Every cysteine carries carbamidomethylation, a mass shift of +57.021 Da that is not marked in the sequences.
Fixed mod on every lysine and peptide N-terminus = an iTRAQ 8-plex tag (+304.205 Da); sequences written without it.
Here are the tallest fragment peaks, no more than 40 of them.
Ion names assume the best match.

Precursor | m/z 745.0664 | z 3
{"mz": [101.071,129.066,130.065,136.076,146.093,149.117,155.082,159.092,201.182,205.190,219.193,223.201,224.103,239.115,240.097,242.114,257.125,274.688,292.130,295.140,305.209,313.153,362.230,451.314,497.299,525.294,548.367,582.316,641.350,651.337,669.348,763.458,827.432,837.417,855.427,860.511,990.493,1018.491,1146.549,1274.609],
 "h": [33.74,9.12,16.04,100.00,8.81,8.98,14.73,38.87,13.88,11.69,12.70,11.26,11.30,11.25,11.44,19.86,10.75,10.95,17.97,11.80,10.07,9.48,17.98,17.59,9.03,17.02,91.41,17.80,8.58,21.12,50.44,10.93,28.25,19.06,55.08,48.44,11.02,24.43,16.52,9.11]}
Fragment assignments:
- y1 +K, 451.314
- y2 +P, 548.367
- y2++, 274.688
- y5 +GSA, 763.458
- y6 +P, 860.511
- b1 +G, 362.230
- b2 +Y, 525.294
- b3 +G, 582.316
- b4 +S, 669.348
- b5 +W, 855.427
- b6 +Y, 1018.491
- b7 +Q, 1146.549
- b8 +Q, 1274.609
- b4-H2O, 651.337
- b5-H2O, 837.417
- a2, 497.299
- a4, 641.350
- a5, 827.432
- a6, 990.493
- int. PG, 155.082
- int. PGS-H2O, 224.103
- int. PGS, 242.114
- int. QQ, 257.125
- int. YQ, 292.130
- Imm-Q, 101.071
- Imm-Y, 136.076
- Imm-W, 159.092
- tag ion, 305.209
Assignment: GYGSWYQQVPGSAPK
How sure: confident, 99%
Modified residues: only the fixed ones
Molecular formula: C89[13C]14H153N25[15N]2O28
Monoisotopic mass: 2232.1789 Da
Error: -0.7 ppm
Bonds covered: 12 of 14
Source protein: Ig-like domain-containing protein (A0A452E8D3)
Residues whose order the peaks leave open: G11-A13

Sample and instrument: The biological source of the sample is Capra hircus. Experimental condition: strain: Anhui white goat; material: ovary; itraq mix: prepubertal and pubertal ovaries. Peptides were produced with trypsin as the protease. Spectrometer: Q Exactive HF.